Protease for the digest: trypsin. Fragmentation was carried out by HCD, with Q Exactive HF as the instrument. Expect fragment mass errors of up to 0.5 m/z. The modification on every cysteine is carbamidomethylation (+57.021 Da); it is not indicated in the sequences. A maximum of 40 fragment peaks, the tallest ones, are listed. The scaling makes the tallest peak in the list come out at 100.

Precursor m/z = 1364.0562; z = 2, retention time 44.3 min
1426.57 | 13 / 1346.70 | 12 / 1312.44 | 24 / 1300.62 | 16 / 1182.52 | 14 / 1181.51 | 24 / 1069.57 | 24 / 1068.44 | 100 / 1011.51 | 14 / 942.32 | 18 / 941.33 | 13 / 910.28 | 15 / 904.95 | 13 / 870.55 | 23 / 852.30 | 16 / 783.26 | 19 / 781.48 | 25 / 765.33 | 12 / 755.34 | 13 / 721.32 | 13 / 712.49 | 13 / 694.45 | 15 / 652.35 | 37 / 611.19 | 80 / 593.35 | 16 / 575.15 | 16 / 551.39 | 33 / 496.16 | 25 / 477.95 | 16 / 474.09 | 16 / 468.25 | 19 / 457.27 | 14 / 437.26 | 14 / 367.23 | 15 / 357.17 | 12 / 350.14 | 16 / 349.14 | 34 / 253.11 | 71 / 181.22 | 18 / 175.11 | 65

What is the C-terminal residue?
R (arginine).

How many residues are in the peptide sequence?
The peptide has 25 residues.

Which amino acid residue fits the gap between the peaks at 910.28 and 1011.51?
The gap amounts to 101.23; the matching residue is threonine (T) at residue mass 101.05.

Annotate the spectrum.
y1 at 175.11; y3 at 437.26; y4 at 551.39; y5 at 652.35; y6 at 781.48; y7 at 910.28; y8 at 1011.51; y9 at 1068.44; y10 at 1181.51; y11 at 1312.44; y12 at 1426.57; b2 at 253.11; b3 at 367.23; b4 at 496.16; b5 at 611.19; b7 at 783.26; b9 at 941.33; b3-H2O at 349.14; b7-H2O at 765.33; b8-H2O at 852.30; a4 at 468.25; a7 at 755.34; y9 isotope at 1069.57; y10 isotope at 1182.52

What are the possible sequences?
  HDNEDTASASEGSNMIGTEETNFDR - secure

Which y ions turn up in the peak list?
y1, y3, y4, y5, y6, y7, y8, y9, y10, y11 and y12.

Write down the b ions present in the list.
b2, b3, b4, b5, b7 and b9.